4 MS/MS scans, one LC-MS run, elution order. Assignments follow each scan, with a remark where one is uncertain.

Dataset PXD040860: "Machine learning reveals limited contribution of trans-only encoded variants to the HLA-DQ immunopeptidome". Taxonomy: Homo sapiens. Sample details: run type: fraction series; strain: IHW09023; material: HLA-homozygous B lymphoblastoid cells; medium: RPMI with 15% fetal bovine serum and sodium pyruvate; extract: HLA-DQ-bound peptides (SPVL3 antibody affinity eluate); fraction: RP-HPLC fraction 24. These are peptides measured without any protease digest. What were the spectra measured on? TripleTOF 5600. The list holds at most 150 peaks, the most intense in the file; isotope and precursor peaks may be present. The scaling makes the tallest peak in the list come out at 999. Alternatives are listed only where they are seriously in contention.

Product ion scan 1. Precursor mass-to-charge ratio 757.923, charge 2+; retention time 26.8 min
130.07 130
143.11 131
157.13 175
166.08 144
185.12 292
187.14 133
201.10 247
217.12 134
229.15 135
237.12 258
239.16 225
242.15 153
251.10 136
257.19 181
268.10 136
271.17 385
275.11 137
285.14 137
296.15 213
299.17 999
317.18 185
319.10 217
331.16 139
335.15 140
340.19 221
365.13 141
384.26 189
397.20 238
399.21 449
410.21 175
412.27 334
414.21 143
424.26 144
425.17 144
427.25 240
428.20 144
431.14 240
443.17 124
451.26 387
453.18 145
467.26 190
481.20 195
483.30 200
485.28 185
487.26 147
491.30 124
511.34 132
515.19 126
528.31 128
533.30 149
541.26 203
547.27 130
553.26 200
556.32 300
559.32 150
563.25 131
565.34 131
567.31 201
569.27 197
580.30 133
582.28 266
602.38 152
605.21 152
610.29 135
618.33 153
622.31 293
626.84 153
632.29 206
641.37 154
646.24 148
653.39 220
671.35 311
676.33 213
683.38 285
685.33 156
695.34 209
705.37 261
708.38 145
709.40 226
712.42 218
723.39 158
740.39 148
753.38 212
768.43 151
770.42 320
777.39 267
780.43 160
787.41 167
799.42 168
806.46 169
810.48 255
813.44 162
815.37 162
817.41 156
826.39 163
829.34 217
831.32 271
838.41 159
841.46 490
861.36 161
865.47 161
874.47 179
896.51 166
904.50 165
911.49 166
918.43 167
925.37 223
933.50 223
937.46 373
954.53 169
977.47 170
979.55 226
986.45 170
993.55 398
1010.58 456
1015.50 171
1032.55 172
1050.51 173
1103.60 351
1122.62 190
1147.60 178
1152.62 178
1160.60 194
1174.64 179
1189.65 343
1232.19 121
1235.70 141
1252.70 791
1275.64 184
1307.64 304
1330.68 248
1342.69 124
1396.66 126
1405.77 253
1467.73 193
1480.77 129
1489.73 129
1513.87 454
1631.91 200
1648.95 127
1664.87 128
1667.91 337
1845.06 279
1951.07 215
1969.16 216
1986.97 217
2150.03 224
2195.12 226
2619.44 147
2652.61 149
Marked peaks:
  157.13 a2
  185.12 b2
  271.17 a3
  299.17 b3
  412.27 b4
  467.26 y8^2
  483.30 b5
  487.26 y4-H2O
  565.34 b6-NH3
  618.33 b12-NH3^2
  626.84 b12^2
  683.38 b13^2
  896.51 b9
  933.50 y8
  993.55 b10-NH3
  1010.58 b10
  1015.50 y9-NH3
  1032.55 y9
  1103.60 y10
  1235.70 b12-NH3
  1252.70 b12
  1330.68 y12
Assignment: LANIAVDKANLEIM (confident)

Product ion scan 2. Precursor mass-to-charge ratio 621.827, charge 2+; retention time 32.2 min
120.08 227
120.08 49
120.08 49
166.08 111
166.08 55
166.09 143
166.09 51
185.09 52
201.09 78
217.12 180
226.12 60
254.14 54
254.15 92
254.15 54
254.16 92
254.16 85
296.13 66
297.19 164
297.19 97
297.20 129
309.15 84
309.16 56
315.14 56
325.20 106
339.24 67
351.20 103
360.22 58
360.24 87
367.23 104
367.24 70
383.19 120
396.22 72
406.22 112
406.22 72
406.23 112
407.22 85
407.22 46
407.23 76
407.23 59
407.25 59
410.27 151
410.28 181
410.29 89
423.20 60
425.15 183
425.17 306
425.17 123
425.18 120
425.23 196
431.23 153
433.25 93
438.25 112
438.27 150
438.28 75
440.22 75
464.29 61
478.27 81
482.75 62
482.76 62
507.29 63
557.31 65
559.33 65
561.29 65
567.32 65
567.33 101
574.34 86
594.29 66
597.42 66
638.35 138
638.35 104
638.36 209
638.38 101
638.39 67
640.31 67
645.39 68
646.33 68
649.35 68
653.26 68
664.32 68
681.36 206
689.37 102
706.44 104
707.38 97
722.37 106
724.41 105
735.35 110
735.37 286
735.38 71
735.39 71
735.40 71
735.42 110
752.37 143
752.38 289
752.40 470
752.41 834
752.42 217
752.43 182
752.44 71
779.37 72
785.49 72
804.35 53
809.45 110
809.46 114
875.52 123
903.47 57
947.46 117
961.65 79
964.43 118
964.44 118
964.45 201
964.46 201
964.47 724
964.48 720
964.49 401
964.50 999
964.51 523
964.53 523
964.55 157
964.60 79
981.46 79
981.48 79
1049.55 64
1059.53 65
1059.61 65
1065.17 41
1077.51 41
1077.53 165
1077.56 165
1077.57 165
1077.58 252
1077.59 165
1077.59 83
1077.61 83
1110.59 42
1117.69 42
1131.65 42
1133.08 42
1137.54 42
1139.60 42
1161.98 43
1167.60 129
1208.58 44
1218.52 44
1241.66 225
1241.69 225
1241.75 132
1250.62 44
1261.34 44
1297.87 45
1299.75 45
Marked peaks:
  120.08 F immonium
  166.09 y1
  226.12 b3
  410.28 a5
  438.27 b5
  638.35 b7
  724.41 a8
  735.37 b8-NH3
  752.40 b8
  947.46 b10-NH3
  964.47 b10
  1049.55 a11
  1077.56 b11
Assignment: APGVLAENPDIF (fairly confident)

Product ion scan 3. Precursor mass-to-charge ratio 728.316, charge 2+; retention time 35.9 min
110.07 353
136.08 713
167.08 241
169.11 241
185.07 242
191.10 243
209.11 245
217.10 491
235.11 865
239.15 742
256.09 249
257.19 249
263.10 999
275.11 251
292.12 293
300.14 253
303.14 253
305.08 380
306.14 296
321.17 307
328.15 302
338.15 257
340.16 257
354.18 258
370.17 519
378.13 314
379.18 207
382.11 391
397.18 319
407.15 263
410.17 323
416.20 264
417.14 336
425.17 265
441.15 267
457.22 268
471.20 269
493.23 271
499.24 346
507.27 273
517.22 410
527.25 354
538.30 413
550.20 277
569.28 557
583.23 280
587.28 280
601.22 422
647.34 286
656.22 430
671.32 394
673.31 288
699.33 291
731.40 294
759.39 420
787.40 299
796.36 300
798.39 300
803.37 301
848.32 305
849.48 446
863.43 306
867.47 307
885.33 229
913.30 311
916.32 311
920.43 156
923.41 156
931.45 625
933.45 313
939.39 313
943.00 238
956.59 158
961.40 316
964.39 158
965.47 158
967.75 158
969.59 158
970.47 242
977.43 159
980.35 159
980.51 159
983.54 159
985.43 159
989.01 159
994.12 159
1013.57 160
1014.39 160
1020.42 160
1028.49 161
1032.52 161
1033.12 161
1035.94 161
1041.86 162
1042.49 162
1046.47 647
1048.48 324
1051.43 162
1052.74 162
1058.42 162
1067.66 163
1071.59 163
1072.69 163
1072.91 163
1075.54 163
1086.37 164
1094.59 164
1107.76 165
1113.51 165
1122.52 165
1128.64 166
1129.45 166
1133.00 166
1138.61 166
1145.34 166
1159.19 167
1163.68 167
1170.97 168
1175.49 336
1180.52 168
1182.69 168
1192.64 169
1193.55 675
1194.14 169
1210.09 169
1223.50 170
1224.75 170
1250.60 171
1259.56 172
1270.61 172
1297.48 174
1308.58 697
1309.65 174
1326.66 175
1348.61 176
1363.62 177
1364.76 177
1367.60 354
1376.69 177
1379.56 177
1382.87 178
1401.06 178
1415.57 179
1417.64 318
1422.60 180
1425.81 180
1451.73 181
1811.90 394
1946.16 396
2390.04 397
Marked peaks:
  110.07 H immonium
  235.11 a2
  263.10 b2
  370.17 y3
  378.13 int DFD
  410.17 b3
  457.22 y8-H2O^2
  499.24 y4-H2O
  517.22 y4
  759.39 y6
  931.45 y8
  939.39 b8
  1046.47 y9
  1175.49 y10-H2O
  1193.55 y10
  1223.50 b10
  1308.58 y11
Assignment: FDFDGDEIFHVD (confident)

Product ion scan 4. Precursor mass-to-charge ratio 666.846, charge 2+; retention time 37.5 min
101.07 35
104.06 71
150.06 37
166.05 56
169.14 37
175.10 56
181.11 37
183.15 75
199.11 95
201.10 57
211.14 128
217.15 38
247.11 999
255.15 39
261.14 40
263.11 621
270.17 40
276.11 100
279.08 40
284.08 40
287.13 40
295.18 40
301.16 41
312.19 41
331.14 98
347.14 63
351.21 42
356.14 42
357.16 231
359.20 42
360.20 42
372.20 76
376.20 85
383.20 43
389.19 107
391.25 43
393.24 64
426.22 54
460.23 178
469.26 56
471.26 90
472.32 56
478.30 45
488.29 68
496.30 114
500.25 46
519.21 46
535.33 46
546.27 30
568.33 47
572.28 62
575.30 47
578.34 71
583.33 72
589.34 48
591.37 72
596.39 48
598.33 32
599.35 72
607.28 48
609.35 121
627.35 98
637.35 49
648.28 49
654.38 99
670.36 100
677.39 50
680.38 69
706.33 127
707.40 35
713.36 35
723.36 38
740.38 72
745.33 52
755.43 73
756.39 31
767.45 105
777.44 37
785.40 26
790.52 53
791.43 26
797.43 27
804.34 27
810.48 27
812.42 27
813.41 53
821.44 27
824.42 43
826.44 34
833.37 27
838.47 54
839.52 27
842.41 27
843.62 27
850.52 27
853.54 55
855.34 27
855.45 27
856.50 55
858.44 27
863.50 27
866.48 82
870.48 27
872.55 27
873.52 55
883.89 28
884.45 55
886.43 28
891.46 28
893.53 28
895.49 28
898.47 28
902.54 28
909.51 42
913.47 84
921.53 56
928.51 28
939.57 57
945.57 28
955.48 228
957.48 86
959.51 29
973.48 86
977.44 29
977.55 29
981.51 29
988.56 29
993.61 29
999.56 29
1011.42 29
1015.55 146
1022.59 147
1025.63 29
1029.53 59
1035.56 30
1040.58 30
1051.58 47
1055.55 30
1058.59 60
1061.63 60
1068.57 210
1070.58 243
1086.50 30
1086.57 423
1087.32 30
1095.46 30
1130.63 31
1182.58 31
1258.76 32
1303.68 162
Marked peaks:
  101.07 Q immonium
  104.06 M immonium
  150.06 y1
  247.11 y2
  312.19 int TPL
  347.14 int M(+15.99)QA
  360.20 y3
  389.19 int LM(+15.99)Q
  460.23 int LM(+15.99)QA
  471.26 int PLLM(+15.99)
  609.35 b6-H2O
  627.35 b6
  670.36 int PLLM(+15.99)QA
  706.33 y6
  756.39 b7-H2O
  884.45 b8-H2O
  955.48 b9-H2O
  973.48 b9
  1029.53 y9
  1068.57 b10-H2O
  1086.57 b10
  1130.63 y10
Assignment: MATPLLM(+15.99)QALPM (leaning) or MATPLLMQALPM(+15.99) (doubtful)
Same sequence; the site is what is uncertain.